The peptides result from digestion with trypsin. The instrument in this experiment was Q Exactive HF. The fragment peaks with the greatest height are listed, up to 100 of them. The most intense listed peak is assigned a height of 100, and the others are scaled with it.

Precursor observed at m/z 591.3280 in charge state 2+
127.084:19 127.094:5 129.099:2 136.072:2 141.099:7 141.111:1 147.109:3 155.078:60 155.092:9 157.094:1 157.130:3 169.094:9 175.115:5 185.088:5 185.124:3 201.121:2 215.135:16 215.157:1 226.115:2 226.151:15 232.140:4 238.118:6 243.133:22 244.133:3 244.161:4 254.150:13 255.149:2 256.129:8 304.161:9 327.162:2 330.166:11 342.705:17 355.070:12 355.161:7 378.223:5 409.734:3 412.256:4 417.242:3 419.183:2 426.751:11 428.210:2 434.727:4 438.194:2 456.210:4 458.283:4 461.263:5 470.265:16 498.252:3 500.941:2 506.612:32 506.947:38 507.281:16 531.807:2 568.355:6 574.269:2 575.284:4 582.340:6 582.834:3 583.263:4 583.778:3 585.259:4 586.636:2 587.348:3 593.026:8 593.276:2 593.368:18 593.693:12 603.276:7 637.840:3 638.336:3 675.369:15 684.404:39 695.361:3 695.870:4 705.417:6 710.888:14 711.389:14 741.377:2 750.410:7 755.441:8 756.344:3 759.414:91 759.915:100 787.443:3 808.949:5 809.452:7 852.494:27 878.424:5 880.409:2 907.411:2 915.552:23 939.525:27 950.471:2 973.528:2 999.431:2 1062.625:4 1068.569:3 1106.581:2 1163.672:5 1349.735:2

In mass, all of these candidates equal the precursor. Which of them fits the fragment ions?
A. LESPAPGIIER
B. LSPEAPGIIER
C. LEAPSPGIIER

A. Counting the matched b and y ions gives 15 for A, 10 for B and 10 for C.

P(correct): 0.99
Ions assigned: 304.161 -> y2, 417.242 -> y3, 587.348 -> y5, 684.404 -> y6, 342.705 -> y6++, 755.441 -> y7, 378.223 -> y7++, 852.494 -> y8, 426.751 -> y8++, 939.525 -> y9, 470.265 -> y9++, 1068.569 -> y10, 243.133 -> b2, 330.166 -> b3, 498.252 -> b5, 461.263 -> y9-H2O++, 238.118 -> SPA-H2O internal, 256.129 -> SPA internal